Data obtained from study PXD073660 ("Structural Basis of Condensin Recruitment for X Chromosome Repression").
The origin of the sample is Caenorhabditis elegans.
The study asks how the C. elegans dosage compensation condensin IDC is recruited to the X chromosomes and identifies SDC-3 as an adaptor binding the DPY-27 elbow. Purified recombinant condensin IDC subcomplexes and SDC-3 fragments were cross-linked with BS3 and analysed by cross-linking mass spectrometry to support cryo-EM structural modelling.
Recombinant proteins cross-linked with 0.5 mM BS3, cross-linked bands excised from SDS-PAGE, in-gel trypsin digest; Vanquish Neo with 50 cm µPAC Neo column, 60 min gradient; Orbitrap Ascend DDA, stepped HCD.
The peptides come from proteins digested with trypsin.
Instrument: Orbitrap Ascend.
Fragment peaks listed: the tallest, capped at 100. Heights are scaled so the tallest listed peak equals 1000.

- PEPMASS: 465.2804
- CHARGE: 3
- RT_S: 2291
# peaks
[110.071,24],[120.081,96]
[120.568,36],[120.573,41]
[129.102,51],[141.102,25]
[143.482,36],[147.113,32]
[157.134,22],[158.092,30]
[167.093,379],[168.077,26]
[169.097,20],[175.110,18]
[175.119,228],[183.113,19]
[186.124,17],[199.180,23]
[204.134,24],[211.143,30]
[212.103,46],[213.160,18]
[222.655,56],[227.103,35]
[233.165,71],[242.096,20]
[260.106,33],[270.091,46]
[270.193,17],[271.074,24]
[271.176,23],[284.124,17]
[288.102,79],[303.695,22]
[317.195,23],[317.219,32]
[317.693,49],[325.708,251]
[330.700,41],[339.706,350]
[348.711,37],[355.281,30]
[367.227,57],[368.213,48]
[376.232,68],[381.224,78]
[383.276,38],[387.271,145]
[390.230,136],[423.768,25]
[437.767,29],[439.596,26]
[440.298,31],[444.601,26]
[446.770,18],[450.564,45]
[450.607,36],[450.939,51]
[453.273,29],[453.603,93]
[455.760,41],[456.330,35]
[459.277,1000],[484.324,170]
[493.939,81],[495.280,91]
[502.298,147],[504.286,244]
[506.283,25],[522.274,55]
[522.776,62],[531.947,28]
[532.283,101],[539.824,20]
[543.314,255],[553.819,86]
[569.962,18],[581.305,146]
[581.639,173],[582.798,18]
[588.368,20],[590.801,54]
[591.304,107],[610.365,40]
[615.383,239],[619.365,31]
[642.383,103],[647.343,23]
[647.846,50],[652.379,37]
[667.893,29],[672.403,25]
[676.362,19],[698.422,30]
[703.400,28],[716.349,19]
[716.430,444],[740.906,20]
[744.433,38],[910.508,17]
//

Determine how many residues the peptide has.
A total of 11 residues.

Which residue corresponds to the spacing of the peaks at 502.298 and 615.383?
The spacing comes out at 113.085. That corresponds to leucine or isoleucine (L/I), residue mass 113.084.

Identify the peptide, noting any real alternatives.
RLITH[Carbamidomethyl]TLDVIR - fairly confident

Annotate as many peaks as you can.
[(110.071, "immonium H"), (158.092, "y1-NH3+"), (175.119, "y1+"), (213.160, "int(VI)"), (270.193, "b2+"), (271.176, "y2-NH3+"), (330.700, "b5-H2O++"), (339.706, "b5++"), (355.281, "a3+"), (381.224, "b6-H2O++"), (383.276, "b3+"), (387.271, "y3+"), (390.230, "b6++"), (437.767, "b7-H2O++"), (446.770, "b7++"), (455.760, "y7++"), (456.330, "a4+"), (459.277, "p-H2O+++"), (484.324, "b4+"), (495.280, "b8-H2O++"), (502.298, "y4+"), (504.286, "b8++"), (506.283, "y8++"), (553.819, "b9++"), (610.365, "b10++"), (615.383, "y5+"), (619.365, "y10++"), (698.422, "y6-H2O+"), (716.430, "y6+"), (910.508, "y7+")]

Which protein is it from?
Condensin complex subunit capg-1 (capg-1, G5EFJ4), residues 433 to 443.